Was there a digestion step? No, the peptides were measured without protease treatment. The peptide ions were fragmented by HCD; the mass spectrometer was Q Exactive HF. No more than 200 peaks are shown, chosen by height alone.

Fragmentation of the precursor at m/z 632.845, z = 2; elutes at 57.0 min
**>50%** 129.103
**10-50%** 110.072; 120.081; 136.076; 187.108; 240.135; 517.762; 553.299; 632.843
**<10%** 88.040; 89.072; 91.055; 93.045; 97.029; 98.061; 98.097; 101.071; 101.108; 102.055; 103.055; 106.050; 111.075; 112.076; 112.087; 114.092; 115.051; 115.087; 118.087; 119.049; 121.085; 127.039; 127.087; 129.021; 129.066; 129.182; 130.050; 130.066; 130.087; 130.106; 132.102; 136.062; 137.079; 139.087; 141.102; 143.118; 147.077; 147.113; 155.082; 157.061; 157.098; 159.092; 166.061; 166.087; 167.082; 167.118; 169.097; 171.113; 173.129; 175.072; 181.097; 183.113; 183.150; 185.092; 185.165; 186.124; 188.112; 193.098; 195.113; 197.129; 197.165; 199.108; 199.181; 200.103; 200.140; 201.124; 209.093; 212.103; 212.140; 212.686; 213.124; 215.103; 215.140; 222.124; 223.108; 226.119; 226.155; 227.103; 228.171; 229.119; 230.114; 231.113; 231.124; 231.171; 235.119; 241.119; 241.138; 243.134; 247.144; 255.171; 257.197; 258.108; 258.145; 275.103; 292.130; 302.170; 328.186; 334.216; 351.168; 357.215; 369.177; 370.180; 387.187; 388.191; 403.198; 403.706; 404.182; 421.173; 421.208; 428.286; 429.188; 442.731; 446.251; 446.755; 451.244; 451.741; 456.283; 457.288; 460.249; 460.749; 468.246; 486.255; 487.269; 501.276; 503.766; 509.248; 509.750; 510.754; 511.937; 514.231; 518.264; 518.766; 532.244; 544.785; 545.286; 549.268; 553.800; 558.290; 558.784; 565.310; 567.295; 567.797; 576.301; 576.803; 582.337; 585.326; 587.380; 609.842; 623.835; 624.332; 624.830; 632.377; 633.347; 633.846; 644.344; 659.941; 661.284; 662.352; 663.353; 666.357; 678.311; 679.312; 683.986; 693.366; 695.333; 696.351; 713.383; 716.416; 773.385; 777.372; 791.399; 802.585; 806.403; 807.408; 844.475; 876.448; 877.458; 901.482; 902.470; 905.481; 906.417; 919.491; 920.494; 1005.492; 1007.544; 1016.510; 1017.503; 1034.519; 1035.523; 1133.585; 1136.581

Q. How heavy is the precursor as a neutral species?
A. M = (m/z − 1.00728) × 2 = 1263.675 Da.

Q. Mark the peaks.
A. [(136.08, "immonium Y"), (240.14, "b2-H2O+"), (517.76, "b8++"), (632.84, "precursor++"), (633.35, "precursor++ iso1"), (101.07, "immonium Q"), (231.17, "y2+"), (132.10, "y1+"), (518.26, "b8++ iso1"), (258.15, "b2+"), (567.30, "b9++"), (101.11, "a1+"), (806.40, "b6+"), (102.06, "immonium E"), (678.31, "b5+"), (1034.52, "b8+"), (567.80, "b9++ iso1"), (241.12, "b2-NH3+"), (919.49, "b7+"), (460.25, "b7++"), (421.21, "b3+"), (456.28, "int. KIDV"), (624.33, "precursor-NH3++"), (88.04, "immonium D"), (509.25, "b8-NH3++"), (1007.54, "y8+"), (137.08, "immonium Y iso1"), (549.27, "b4+"), (421.17, "int. EYQ"), (901.48, "b7-H2O+"), (451.24, "b7-H2O++"), (241.14, "b2-H2O+ iso1"), (1035.52, "b8+ iso1"), (661.28, "b5-NH3+"), (403.20, "b3-H2O+"), (587.38, "y5+"), (532.24, "b4-NH3+"), (633.85, "precursor++ iso2"), (716.42, "y6+"), (807.41, "b6+ iso1"), (328.19, "y3-H2O+"), (357.22, "int. KID"), (844.48, "y7+"), (920.49, "b7+ iso1"), (679.31, "b5+ iso1"), (486.26, "int. EKID"), (902.47, "b7-NH3+"), (1136.58, "y9+"), (114.09, "y1-H2O+"), (509.75, "b8-NH3++ iso1"), (451.74, "b7-H2O++ iso1"), (623.84, "precursor-H2O++"), (460.75, "b7++ iso1"), (558.78, "b9-NH3++"), (457.29, "int. KIDV iso1"), (518.77, "b8++ iso2"), (1016.51, "b8-H2O+"), (404.18, "b3-NH3+"), (558.29, "b9-H2O++"), (624.83, "precursor-NH3++ iso1"), (1133.59, "b9+"), (403.71, "b6++")]

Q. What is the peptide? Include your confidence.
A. KEYQEKIDVL [0.99]